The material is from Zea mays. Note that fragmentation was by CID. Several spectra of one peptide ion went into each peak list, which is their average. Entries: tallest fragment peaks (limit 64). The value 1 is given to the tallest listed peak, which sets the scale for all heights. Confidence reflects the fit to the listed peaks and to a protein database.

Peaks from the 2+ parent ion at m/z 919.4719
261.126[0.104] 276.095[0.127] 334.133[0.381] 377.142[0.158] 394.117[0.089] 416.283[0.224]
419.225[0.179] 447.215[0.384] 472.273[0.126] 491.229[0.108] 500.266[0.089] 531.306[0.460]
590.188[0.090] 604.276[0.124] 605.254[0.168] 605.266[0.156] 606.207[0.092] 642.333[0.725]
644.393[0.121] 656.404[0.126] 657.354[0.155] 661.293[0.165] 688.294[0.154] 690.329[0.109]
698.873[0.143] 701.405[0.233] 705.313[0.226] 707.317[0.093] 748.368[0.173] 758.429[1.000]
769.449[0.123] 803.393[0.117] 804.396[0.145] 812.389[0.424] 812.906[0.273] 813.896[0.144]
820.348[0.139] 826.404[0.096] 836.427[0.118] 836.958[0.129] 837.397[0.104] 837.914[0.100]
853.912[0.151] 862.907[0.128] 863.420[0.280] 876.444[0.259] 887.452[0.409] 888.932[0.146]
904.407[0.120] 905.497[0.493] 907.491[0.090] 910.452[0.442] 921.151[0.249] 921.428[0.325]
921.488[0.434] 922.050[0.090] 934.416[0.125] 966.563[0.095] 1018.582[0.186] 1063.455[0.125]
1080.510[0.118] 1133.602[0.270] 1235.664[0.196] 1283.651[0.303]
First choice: LTQM(+15.99)NTDLFGGIDAVVK (prob. 99%)
Modifications: oxidation on M4; Intensity explained: 44%; Residues the ladder does not order: M4-N5, A14-K17
Assigned peaks: int(TQM(+15.99)) at 377.142, y4 at 416.283, y5 at 531.306, b5 at 604.276, y6 at 644.393, b6-NH3 at 688.294, y7 at 701.405, b6 at 705.313, y14 2+ at 748.368, y8 at 758.429, y15-H2O 2+ at 803.393, y15 2+ at 812.389, b7 at 820.348, y16-H2O 2+ at 853.912, y16 2+ at 862.907, p-CH4SO 2+ at 887.452, y9 at 905.497, p-H2O 2+ at 910.452, y10 at 1018.582, b9-NH3 at 1063.455, b9 at 1080.510, y11 at 1133.602